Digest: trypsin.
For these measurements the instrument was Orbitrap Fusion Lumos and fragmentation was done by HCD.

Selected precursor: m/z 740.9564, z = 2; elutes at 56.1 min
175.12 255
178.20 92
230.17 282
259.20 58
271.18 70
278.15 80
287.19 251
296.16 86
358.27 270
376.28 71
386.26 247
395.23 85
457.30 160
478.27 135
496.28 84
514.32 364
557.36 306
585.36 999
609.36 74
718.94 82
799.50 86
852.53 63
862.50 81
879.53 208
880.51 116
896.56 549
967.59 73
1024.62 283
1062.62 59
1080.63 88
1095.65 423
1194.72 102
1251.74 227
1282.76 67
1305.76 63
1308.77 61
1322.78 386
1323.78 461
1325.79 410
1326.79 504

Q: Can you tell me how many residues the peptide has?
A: Its length is 13 residues.

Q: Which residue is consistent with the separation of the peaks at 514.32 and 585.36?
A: The distance between the peaks is 71.04, which fits the residue mass of alanine (A), 71.04.

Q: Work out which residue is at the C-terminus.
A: Arginine [R].

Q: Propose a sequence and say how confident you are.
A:
1. (tmt)-GVAGAPPTVTLLR (0.99)

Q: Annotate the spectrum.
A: y1 175.12, cleaved tag 230.17, a1 259.20, y2-NH3 271.18, int. PPT-H2O 278.15, b1 287.19, int. PPT 296.16, a2 358.27, b2 386.26, int. PPTV 395.23, b3 457.30, int. PPTVT 496.28, b4 514.32, a5 557.36, b5 585.36, int. PPTVTL 609.36, y7 799.50, b8-H2O 862.50, y8-NH3 879.53, b8 880.51, y8 896.56, y9 967.59, y10 1024.62, b10-H2O 1062.62, b10 1080.63, y11 1095.65, y12 1194.72

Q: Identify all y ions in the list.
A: y1, y7, y8, y9, y10, y11 and y12.

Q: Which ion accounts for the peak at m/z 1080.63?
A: The peak at m/z 1080.63 belongs to b10, i.e. the first 10 residues (GVAGAPPTVT), charge 1+.

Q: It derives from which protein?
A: Prolow-density lipoprotein receptor-related protein 1 (Lrp1, Q91ZX7), residues 772 to 784.